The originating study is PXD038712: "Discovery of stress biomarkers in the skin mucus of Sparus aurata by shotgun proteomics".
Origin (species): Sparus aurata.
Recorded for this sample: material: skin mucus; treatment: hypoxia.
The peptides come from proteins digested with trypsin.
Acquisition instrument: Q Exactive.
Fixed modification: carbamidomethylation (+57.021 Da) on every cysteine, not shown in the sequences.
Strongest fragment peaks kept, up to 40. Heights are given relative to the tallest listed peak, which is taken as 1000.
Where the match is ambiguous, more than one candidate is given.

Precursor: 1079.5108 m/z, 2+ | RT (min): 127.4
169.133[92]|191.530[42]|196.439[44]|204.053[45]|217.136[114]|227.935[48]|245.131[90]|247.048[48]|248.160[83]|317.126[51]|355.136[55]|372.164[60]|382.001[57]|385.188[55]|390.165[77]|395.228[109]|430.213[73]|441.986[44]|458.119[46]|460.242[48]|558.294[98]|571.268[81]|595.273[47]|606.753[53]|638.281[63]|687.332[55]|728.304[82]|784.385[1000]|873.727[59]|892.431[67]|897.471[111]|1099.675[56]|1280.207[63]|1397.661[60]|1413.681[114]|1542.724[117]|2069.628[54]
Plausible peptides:
1. IMANWESNTDVIPEYFTK (confidence 99%)
Mods: none
Elemental formula: C98H144N22O31S
Monoisotopic mass: 2157.0089 Da
Error: -0.8 ppm
Matched intensity: 66%
Backbone bonds with an ion: 10 of 17
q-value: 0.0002
Organism: Sparus aurata
Neutral mass: 2157.007 Da
Order taken from the database: I1-M2, A3-N4, S7-V11, T17-K18
Identified fragments: 217.136 a2, 245.131 b2, 248.160 y2, 317.126 int MAN, 372.164 int ANW, 390.165 int PEY, 395.228 y3, 430.213 b4, 558.294 y4, 638.281 int PEYFT, 687.332 y5, 728.304 b6-NH3, 784.385 y6, 897.471 y7, 1413.681 y12, 1542.724 y13